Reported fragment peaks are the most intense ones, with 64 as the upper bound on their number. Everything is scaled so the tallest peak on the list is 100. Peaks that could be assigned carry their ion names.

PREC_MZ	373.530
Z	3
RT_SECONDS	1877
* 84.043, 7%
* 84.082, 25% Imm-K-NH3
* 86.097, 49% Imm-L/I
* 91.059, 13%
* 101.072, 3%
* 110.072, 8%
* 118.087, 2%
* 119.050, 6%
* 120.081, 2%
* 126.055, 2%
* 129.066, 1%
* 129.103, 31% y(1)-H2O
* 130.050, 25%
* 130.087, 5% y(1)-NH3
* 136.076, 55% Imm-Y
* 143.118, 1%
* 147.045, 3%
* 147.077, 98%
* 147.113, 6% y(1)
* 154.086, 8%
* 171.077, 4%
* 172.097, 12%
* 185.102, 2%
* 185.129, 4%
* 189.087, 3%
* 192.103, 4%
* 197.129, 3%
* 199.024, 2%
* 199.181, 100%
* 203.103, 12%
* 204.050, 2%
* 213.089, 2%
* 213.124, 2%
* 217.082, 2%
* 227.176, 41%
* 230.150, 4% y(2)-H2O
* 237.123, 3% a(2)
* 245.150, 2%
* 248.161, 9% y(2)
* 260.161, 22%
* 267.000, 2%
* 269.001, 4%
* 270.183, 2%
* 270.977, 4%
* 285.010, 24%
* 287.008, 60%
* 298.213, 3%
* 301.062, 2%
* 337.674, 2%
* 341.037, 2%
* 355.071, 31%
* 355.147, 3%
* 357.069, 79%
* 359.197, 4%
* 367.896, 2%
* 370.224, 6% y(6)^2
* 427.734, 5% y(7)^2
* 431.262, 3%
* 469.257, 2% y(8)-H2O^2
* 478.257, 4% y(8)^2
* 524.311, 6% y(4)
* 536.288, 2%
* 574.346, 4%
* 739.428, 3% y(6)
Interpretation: YTDSKYITK
Reliability: secure
Mods: none
Formula: C51H79N11O17
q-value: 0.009
Source protein: Poly(A)-specific ribonuclease PARN (PARN, O95453)
Organism: Homo sapiens
Neutral mass: 1117.568 Da
Order not fixed by the main ion series: S4-K5, Y6-I7

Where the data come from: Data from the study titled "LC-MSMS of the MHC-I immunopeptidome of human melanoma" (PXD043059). The sample was sourced from Homo sapiens. Sample conditions: extract: MHC class I immunoprecipitated peptides. Digestion protocol: none (no protease). For these measurements the instrument was orbitrap.